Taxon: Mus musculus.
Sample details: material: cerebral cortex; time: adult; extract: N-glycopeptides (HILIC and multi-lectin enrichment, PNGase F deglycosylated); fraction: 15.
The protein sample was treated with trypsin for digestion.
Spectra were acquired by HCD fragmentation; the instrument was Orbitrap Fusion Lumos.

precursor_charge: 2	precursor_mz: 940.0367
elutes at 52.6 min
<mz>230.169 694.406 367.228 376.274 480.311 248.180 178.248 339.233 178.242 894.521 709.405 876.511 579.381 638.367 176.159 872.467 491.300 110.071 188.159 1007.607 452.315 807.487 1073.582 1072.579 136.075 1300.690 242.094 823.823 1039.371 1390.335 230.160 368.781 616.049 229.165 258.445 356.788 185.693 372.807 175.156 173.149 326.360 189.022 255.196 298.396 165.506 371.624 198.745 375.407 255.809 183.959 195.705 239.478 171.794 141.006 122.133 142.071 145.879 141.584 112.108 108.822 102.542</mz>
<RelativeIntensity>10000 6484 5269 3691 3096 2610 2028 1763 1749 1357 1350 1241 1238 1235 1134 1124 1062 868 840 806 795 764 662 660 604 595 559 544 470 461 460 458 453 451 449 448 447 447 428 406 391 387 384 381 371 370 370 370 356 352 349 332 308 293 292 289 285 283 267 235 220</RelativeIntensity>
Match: [TMT6plex]-HLVN[Deamidated]ISLYAFN[Deamidated]K[TMT6plex]
Estimated confidence: confident, 99%
PTMs: a TMT 6/10/11-plex tag on the N-terminus, deamidation on N4, deamidation on N11 and a TMT 6/10/11-plex tag on K12 | Monoisotopic mass: 1878.0657 Da | Precursor mass error: -3.6 ppm | Share of listed intensity explained: 67% | Backbone bonds with an ion: 11 of 11 | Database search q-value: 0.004 | Residues the ladder does not order: none
Fragment ions: 376.274 y1, 491.300 y2, 638.367 y3, 709.405 y4, 872.467 y5, 1072.579 y7, 1300.690 y9, 367.228 b1, 480.311 b2, 579.381 b3, 694.406 b4, 807.487 b5, 894.521 b6, 1007.607 b7, 876.511 b6-H2O, 339.233 a1, 452.315 a2, 110.071 imm(H), 136.075 imm(Y), 230.169 intact tag, 1073.582 y7 isotope